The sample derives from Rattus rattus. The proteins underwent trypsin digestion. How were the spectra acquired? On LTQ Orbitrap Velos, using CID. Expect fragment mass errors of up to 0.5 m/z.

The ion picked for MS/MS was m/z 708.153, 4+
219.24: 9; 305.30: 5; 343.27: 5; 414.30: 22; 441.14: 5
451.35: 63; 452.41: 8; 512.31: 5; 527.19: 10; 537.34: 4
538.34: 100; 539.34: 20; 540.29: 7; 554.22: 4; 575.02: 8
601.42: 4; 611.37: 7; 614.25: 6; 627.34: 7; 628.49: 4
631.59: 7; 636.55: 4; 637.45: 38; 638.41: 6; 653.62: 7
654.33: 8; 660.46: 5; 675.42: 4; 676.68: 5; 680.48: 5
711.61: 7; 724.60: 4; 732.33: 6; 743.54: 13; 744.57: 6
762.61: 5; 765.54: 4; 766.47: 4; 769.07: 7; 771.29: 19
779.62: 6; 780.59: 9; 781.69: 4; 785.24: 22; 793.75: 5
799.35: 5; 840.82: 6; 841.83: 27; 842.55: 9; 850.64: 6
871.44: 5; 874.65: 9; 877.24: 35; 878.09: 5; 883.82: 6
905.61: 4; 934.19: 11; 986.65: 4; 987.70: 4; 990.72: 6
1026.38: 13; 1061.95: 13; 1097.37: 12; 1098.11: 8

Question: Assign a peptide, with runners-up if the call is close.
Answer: (+42.01)-GDQALSFLK(+304.21)DFLAGGIAAAVSK(+304.21) - secure

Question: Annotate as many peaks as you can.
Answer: [(343.27, "b3"), (414.30, "b4"), (451.35, "y1"), (452.41, "y1 isotope"), (527.19, "b5"), (538.34, "y2"), (539.34, "y2 isotope"), (575.02, "y10++"), (614.25, "b6"), (631.59, "y11++"), (637.45, "y3"), (638.41, "y3 isotope"), (779.62, "y5"), (785.24, "b11++"), (841.83, "b12++"), (850.64, "y6"), (874.65, "b8"), (877.24, "b13++"), (934.19, "b15++"), (990.72, "b16++"), (1026.38, "b17++ or y15-H2O++"), (1061.95, "b18++"), (1097.37, "b19++")]

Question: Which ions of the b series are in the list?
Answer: b3, b4, b5, b6, b8, b11, b12, b13, b15, b16, b18 and b19.

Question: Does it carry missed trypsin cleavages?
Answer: 1 missed, following K9.

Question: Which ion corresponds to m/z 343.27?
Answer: m/z 343.27 is due to b3, that is, the first 3 residues (GDQ), charge 1+.